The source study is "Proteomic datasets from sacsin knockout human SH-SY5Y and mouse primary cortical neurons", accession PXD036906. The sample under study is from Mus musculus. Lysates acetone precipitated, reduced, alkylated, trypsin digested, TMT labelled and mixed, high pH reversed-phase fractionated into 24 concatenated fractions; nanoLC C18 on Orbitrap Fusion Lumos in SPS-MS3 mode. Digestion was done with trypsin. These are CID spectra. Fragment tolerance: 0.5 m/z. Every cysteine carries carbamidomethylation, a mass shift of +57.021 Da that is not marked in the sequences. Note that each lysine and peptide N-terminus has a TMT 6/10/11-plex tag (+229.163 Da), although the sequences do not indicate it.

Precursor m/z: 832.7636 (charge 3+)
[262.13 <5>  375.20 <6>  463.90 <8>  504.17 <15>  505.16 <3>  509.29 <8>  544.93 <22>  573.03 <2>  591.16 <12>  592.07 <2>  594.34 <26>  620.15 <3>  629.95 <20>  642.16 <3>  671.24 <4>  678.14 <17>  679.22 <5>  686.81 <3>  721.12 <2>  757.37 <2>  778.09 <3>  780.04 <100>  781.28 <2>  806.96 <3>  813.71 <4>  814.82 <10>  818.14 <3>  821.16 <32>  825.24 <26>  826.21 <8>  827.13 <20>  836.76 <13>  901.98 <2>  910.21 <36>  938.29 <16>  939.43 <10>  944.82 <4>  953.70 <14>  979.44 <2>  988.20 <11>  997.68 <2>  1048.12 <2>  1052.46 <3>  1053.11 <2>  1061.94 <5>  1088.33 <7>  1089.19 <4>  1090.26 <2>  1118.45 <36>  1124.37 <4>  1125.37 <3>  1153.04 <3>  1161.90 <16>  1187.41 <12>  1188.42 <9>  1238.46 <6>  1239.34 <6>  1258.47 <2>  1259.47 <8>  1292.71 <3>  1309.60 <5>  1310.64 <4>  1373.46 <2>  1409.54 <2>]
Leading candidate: TQIVDCAAVANWIFSSELSR, probability 0.99
PTMs: only the fixed ones; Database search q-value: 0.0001; Source protein: Nuclear cap-binding protein subunit 1 (Ncbp1, Q3UYV9); Species: Mus musculus; Precursor neutral mass: 2495.269 Da; Residues the ladder does not order: T1-V4, D5-A7
Fragment assignments:
- 262.13: y2
- 375.20: y3
- 504.17: y4
- 591.16: y5
- 678.14: y6
- 825.24: y7
- 938.29: y8
- 1124.37: y9
- 1238.46: y10
- 1309.60: y11
- 671.24: b4
- 509.29: b7^2+
- 1088.33: b8
- 544.93: b8^2+
- 1187.41: b9
- 594.34: b9^2+
- 1258.47: b10
- 629.95: b10^2+
- 686.81: b11^2+
- 780.04: b12^2+
- 836.76: b13^2+
- 910.21: b14^2+
- 1118.45: b18^2+
- 1161.90: b19^2+
- 1052.46: b17-H2O^2+
- 953.70: b15^2+ or y17-H2O^2+
- 505.16: y4 isotope
- 592.07: y5 isotope
- 679.22: y6 isotope
- 826.21: y7 isotope
- 939.43: y8 isotope
- 1089.19: b8 isotope
- 1125.37: y9 isotope
- 1188.42: b9 isotope
- 1239.34: y10 isotope
- 1310.64: y11 isotope